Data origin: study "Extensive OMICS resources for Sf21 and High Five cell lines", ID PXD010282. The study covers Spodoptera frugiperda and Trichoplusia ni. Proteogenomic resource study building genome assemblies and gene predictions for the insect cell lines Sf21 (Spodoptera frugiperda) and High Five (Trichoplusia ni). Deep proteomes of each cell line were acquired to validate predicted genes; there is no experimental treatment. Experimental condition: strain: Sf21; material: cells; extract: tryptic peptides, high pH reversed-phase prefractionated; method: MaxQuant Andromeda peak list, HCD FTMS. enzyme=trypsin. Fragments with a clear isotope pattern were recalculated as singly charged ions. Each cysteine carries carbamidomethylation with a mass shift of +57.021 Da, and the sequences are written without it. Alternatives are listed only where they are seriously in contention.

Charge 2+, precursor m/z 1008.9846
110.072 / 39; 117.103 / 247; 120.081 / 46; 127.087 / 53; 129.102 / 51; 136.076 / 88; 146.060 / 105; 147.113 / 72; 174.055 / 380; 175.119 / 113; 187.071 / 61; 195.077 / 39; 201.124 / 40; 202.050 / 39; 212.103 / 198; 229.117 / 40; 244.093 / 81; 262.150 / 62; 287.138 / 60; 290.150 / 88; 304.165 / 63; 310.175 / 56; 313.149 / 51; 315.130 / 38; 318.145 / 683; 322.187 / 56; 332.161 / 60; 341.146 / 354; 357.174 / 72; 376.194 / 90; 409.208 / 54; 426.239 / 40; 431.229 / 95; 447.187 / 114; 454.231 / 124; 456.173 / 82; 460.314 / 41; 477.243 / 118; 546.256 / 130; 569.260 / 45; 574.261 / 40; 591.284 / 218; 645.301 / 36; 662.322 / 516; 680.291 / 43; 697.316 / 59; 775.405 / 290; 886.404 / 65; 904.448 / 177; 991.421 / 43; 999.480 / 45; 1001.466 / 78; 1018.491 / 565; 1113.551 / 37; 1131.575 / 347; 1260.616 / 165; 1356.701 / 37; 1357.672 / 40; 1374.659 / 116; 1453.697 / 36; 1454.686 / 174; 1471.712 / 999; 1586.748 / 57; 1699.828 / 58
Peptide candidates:
  VW[Dioxidation]LDPNEINEIANTNSR (0.90)
Modified residues: dioxidation on W2 | Chemical formula: C85H133N25O32 | Precursor error: -0.1 ppm | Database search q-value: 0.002 | Neutral mass: 2015.955 Da
Fragment ions: 175.119 = y1, 262.150 = y2, 376.194 = y3, 477.243 = y4, 591.284 = y5, 662.322 = y6, 775.405 = y7, 904.448 = y8, 1018.491 = y9, 1131.575 = y10, 1260.616 = y11, 1374.659 = y12, 1471.712 = y13, 1586.748 = y14, 1699.828 = y15, 318.145 = b2, 431.229 = b3, 546.256 = b4, 999.480 = b8, 574.261 = y5-NH3, 645.301 = y6-NH3, 1001.466 = y9-NH3, 1453.697 = y13-H2O, 1454.686 = y13-NH3, 290.150 = a2, 201.124 = int(LD-CO), 212.103 = int(PN), 229.117 = int(LD), 244.093 = int(NE), 304.165 = int(W[Dioxidation]L-CO), 332.161 = int(W[Dioxidation]L), 341.146 = int(PNE), 357.174 = int(NEI), 447.187 = int(W[Dioxidation]LD), 454.231 = int(PNEI), 456.173 = int(DPNE), 697.316 = int(PNEINE)